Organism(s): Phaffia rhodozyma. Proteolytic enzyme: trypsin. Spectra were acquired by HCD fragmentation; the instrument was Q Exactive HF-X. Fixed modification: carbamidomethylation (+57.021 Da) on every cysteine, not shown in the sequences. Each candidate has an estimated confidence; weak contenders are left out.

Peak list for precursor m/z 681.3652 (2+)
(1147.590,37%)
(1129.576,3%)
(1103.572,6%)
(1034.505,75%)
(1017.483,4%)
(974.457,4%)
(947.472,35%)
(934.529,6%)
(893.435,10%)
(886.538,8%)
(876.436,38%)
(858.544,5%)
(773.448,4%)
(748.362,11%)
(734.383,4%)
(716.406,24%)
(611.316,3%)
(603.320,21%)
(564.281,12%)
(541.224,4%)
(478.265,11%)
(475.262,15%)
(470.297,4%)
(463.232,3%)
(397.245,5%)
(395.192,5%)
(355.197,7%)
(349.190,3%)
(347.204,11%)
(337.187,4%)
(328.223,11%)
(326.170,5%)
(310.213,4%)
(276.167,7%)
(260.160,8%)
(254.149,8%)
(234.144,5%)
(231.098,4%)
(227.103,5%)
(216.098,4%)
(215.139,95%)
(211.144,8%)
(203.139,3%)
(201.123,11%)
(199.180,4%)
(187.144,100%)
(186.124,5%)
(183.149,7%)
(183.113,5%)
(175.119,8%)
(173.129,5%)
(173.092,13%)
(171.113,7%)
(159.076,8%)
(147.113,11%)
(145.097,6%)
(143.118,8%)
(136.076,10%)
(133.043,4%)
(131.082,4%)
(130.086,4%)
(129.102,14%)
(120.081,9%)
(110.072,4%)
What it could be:
1. TLLSACLQQATR: 0.99
Mods: only the fixed ones
Elemental formula: C56H100N18O19S
Bond coverage: 10 of 11
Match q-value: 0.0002
Residues the ladder does not order: T1-L2
Ion assignments: y1 (175.12), y2 (276.17), y3 (347.20), y4 (475.26), y5 (603.32), y6 (716.41), y7 (876.44), y8 (947.47), y9 (1034.51), y10 (1147.59), b2 (215.14), b3 (328.22), y9-NH3 (1017.48), y10-H2O (1129.58), b3-H2O (310.21), b4-H2O (397.25), a2 (187.14), internal-SA-CO (131.08), internal-AT-CO (145.10), internal-SA (159.08), internal-AT (173.09), internal-LS-CO (173.13), internal-LS-H2O (183.11), internal-LS (201.12), C(cam) immonium (133.04)